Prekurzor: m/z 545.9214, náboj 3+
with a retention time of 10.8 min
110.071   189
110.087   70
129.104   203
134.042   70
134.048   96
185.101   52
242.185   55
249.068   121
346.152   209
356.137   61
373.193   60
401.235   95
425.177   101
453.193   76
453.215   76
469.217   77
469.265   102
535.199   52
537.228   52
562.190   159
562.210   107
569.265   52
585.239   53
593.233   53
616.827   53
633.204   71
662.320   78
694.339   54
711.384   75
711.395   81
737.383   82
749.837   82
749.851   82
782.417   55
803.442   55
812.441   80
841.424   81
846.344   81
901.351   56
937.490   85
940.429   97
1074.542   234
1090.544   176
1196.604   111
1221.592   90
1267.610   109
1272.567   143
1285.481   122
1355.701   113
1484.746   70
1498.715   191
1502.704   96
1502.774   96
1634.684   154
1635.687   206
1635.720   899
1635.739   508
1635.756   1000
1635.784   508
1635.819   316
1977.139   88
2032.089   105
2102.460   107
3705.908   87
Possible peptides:
- HPEGQLKFHPDTDD 99%
Modified residues: none
Formula: C71H102N20O25
Monoisotopic mass: 1634.7325 Da
Error: +6.0 ppm
Matched intensity: 22%
Bond coverage: 7 of 13
Source protein: Nucleobindin-1 (NUCB1, Q02818)
Location: 415-428
Organism: Homo sapiens
Measured neutral mass: 1634.742 Da
Order not shown by the fragments: P2-E3, G4-L6, K7-F8, P10-T12
Assignments:
110.07,immonium H
134.04,y1
249.07,y2
346.15,b3-H2O
562.19,y5
662.32,b6
694.34,b12^2
749.85,y13^2
937.49,b8
1074.54,b9
1272.57,y11
1502.70,b13
1635.74,prec

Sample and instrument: Sampled organism(s): Homo sapiens. The samples were not digested with a protease. Source instrument: TripleTOF 5600.